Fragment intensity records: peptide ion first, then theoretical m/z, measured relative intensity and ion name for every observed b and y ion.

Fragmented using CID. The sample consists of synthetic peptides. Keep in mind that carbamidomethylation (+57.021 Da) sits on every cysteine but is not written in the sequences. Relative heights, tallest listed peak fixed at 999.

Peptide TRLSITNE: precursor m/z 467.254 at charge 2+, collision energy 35
148.0604 (80) [y1]
258.1561 (130) [b2]
262.1034 (240) [y2]
336.7056 (10) [b6^2+]
363.1510 (390) [y3]
371.2401 (70) [b3]
393.7271 (430) [b7^2+]
416.7298 (10) [y7^2+]
458.2722 (999) [b4]
476.2351 (40) [y4]
563.2672 (40) [y5]
571.3562 (529) [b5]
672.4039 (450) [b6]
676.3512 (160) [y6]
786.4468 (350) [b7]

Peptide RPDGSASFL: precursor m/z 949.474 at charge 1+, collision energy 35
369.1881 (999) [b3]
426.2096 (30) [b4]
513.2416 (30) [b5]
584.2787 (80) [b6]
671.3107 (70) [b7]
793.3727 (130) [y8]
818.3792 (340) [b8]

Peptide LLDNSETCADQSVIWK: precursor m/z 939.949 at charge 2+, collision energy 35
333.1921 (270) [y2]
342.2024 (20) [b3]
446.2762 (539) [y3]
456.2453 (60) [b4]
543.2773 (40) [b5]
545.3446 (120) [y4]
553.7686 (20) [y9^2+]
604.2924 (20) [y10^2+]
632.3766 (280) [y5]
668.8137 (20) [y11^2+]
672.3199 (130) [b6]
760.4352 (400) [y6]
769.3512 (90) [y13^2+]
773.3676 (70) [b7]
826.8647 (260) [y14^2+]
875.4622 (559) [y7]
883.4067 (90) [y15^2+]
946.4993 (260) [y8]
1004.4354 (100) [b9]
1106.5299 (629) [y9]
1119.4623 (220) [b10]
1207.5776 (999) [y10]
1247.5209 (130) [b11]
1334.5529 (80) [b12]
1336.6201 (330) [y11]
1423.6522 (280) [y12]
1433.6213 (300) [b13]
1537.6952 (60) [y13]
1546.7053 (450) [b14]
1652.7220 (110) [y14]
1732.7847 (130) [b15]

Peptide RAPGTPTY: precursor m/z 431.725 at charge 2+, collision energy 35
182.0812 (346) [y1]
228.1455 (192) [b2]
341.1876 (230) [b7^2+]
380.1816 (807) [y3]
483.2674 (999) [b5]
635.3035 (269) [y6]
681.3679 (653) [b7]

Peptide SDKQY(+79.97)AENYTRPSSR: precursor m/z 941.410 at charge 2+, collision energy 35
446.2358 (140) [y4]
459.2198 (20) [b4]
490.7491 (20) [y8^2+]
590.7889 (10) [y10^2+]
602.3369 (30) [y5]
702.2495 (30) [b5]
703.3846 (50) [y6]
712.3037 (30) [y11^2+]
718.7957 (30) [b11^2+]
773.2866 (30) [b6]
810.8381 (30) [b13^2+]
840.3805 (999) [y13^2+]
854.3541 (30) [b14^2+]
866.4479 (120) [y7]
897.8940 (80) [y14^2+]
902.3292 (100) [b7]
980.4908 (80) [y8]
1016.3721 (30) [b8]
1109.5334 (10) [y9]
1179.4354 (30) [b9]
1180.5706 (40) [y10]
1423.6002 (50) [y11]
1436.5842 (130) [b11]
1707.7010 (10) [b14]

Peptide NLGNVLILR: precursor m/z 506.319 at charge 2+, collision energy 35
175.1190 (30) [y1]
228.1343 (300) [b2]
285.1557 (50) [b3]
288.2030 (180) [y2]
392.7556 (609) [y7^2+]
399.1987 (80) [b4]
401.2871 (210) [y3]
449.2976 (80) [y8^2+]
498.2671 (380) [b5]
514.3712 (320) [y4]
611.3511 (70) [b6]
613.4396 (120) [y5]
724.4352 (40) [b7]
727.4825 (100) [y6]
784.5040 (999) [y7]
837.5193 (30) [b8]

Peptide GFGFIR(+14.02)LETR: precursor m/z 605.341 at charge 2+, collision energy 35
175.1190 (20) [y1]
205.0972 (10) [b2]
262.1186 (20) [b3]
276.1666 (569) [y2]
401.2507 (10) [y6^2+]
405.2092 (30) [y3]
409.1870 (20) [b4]
474.7849 (30) [y7^2+]
503.2956 (30) [y8^2+]
518.2933 (90) [y4]
522.2711 (20) [b5]
576.8298 (20) [y9^2+]
692.3879 (30) [b6]
805.4719 (40) [b7]
934.5145 (999) [b8]
1035.5621 (80) [b9]